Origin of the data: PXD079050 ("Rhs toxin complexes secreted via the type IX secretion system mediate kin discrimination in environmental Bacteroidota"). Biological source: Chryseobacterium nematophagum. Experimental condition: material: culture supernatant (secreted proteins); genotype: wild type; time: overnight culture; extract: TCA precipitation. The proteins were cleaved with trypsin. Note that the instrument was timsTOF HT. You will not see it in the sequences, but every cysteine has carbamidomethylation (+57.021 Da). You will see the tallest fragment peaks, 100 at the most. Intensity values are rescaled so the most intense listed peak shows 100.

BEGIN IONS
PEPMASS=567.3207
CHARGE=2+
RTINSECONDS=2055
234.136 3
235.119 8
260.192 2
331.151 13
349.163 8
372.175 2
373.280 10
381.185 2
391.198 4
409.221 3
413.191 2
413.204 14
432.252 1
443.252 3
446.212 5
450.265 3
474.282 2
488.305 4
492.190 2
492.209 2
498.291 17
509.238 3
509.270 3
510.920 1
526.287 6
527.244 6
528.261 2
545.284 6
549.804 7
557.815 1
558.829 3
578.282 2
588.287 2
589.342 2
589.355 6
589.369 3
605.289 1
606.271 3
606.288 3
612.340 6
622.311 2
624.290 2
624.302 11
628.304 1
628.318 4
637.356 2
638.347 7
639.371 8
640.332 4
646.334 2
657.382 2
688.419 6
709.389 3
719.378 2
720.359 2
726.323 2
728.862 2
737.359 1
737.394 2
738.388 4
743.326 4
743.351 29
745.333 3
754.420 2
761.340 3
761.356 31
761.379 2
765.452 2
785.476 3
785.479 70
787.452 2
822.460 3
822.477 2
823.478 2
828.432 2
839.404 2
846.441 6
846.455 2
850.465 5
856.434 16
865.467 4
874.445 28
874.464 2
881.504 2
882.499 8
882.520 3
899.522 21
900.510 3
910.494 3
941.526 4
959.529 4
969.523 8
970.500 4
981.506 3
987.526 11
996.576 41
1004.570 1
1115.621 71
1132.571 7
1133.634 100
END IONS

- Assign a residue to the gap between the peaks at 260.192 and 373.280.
  Peak-to-peak difference 113.088; matches leucine or isoleucine (L/I), residue mass 113.084.

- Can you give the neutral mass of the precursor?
  In daltons, 1132.627, from (m/z − 1.00728) × 2.

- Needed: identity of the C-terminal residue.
  It is lysine (K).

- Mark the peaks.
  y2 at 260.192, y3 at 373.280, y4 at 488.305, y5 at 589.355, y6 at 688.419, y7 at 785.476, y8 at 899.522, y8++ at 450.265, y9 at 996.576, b2 at 235.119, b3 at 349.163, b4 at 446.212, b5 at 545.284, b6 at 646.334, b7 at 761.356, b7++ at 381.185, b8 at 874.445, b9 at 987.526, y8-H2O at 881.504, y8-NH3 at 882.499, b3-H2O at 331.151, b5-NH3 at 528.261, b6-H2O at 628.318, b7-H2O at 743.351, b7-H2O++ at 372.175, b8-H2O at 856.434, b9-H2O at 969.523, b9-NH3 at 970.500, a8 at 846.441, a9 at 959.529, prec at 1133.634, PVTD internal at 413.204, TDIL internal at 443.252, PNPVT internal at 509.270, PVTDI internal at 526.287, PNPVTD internal at 624.302, PVTDIL internal at 639.371

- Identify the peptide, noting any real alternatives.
  HPNPVTDILK
Posterior probability: 99%
Next best: n/a

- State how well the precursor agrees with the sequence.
  The m/z should be 567.3193 in theory, so the error is +2.5 ppm.

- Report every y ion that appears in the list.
  y2, y3, y4, y5, y6, y7, y8 and y9.